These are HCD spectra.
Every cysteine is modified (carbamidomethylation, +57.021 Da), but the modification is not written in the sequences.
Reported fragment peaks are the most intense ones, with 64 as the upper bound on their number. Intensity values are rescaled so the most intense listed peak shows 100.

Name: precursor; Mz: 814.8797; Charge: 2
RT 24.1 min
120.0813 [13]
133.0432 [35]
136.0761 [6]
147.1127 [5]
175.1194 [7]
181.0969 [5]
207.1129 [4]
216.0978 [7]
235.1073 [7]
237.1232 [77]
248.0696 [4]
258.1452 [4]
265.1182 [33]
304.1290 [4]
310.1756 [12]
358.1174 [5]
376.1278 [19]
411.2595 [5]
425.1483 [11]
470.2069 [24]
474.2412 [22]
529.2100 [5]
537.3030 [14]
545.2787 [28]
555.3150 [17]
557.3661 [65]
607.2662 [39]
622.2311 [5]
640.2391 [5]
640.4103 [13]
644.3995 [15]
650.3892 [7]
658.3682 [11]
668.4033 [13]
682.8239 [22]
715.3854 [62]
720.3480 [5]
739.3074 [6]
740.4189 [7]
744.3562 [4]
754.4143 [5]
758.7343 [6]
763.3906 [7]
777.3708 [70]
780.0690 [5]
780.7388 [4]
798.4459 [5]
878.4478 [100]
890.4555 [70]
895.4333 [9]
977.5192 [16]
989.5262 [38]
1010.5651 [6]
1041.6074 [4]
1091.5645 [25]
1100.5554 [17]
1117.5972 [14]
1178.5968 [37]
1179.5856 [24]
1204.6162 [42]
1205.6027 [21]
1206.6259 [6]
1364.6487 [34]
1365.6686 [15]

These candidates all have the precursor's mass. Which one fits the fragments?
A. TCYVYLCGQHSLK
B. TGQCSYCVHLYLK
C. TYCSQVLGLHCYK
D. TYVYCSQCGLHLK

Option C.

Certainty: 0.99
Fragment ions: 133.0432 = immonium C(cam); 136.0761 = immonium Y; 147.1127 = y(1); 216.0978 = int. SQ; 237.1232 = a(2); 248.0696 = int. CS; 265.1182 = b(2); 310.1756 = y(2); 358.1174 = int. CSQ-18; 376.1278 = int. CSQ; 425.1483 = b(3); 470.2069 = y(3); 607.2662 = y(4); 622.2311 = b(5)-18; 640.2391 = b(5); 682.8239 = y(11)^2+; 720.3480 = y(5); 739.3074 = b(6); 777.3708 = y(6); 890.4555 = y(7); 989.5262 = y(8); 1100.5554 = y(9)-17; 1204.6162 = y(10); 1364.6487 = y(11)